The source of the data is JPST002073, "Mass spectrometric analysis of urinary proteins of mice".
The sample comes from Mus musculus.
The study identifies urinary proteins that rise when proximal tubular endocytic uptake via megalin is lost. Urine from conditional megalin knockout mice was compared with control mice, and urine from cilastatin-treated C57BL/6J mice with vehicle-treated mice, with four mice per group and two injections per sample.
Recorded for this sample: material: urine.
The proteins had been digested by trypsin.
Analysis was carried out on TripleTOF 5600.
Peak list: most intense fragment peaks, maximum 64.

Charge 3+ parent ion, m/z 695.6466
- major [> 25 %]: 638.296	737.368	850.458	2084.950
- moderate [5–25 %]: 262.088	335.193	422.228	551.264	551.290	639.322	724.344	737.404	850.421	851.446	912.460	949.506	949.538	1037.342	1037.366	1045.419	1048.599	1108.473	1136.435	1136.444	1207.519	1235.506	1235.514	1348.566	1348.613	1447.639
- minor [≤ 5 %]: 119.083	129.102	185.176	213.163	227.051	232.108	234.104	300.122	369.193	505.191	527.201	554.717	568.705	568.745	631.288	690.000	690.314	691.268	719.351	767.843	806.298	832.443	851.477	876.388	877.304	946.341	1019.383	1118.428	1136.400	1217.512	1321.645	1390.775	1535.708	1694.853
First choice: TC[+57.0215]EDGKDAC[+57.0215]VVLVSESSTK, 99%
Elemental formula: C83H141N23O35S2; Calculated mass: 2083.9402 Da; Share of listed intensity explained: 67%; Bonds covered: 12 of 18; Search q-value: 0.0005; Source protein: phospholipase A2 inhibitor and Ly6/PLAUR domain-containing protein (Pinlyp, Q9CQD7); Organism: Mus musculus; Stretches of unproven order: T1-C2, D4-K6, A8-C9, S17-K19
Fragment assignments:
p	2084.950
y7	737.368
y8	850.458
y6	638.296
b11	1235.506
b10	1136.435
y9	949.506
b9	1037.366
b2	262.088
b12	1348.566
b13	1447.639
y3	335.193
y10	1048.599
y4	422.228
y5	551.264
b13++	724.344
y16	1694.853
b6	691.268
b14++	767.843
y7-H2O	719.351
y8-H2O	832.443
b7	806.298
b10-H2O	1118.428
y7++	369.193
y1-H2O	129.102
b11-H2O	1217.512